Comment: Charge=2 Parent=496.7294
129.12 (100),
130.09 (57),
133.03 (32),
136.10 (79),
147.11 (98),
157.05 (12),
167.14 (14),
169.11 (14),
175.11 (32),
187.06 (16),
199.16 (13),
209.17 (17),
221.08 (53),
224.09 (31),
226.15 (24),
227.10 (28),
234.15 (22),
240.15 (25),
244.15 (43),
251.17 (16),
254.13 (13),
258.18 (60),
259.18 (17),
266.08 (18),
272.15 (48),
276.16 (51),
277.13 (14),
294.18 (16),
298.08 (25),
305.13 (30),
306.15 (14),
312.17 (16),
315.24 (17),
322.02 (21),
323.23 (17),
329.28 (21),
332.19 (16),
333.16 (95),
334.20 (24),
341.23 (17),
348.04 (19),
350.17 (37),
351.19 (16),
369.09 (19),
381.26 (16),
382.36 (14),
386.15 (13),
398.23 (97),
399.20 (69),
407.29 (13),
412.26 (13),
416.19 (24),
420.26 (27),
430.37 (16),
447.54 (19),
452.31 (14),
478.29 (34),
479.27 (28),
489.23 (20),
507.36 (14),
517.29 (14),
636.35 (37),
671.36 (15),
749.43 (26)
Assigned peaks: {"129.12": "y1-H2O", "147.11": "y1", "244.15": "b2", "636.35": "y6", "305.13": "y3", "227.10": "b2-NH3", "420.26": "y4", "749.43": "y7", "226.15": "b2-H2O", "234.15": "y2", "329.28": "a3"}
Proposed sequence: DQLSEDASK, probable; alternatively [Acetyl]-QDLSADSSK, unlikely
Chemical formula: C39H65N11O19
Error: -1.6 ppm
Cleavages seen: 6 of 8
Residues the ladder does not order: D1-Q2, S4-E5

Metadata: The sample was prepared from Mus musculus. Instrument of acquisition: Orbitrap Fusion Lumos. MS2 resolution: low (0.5 m/z tolerance).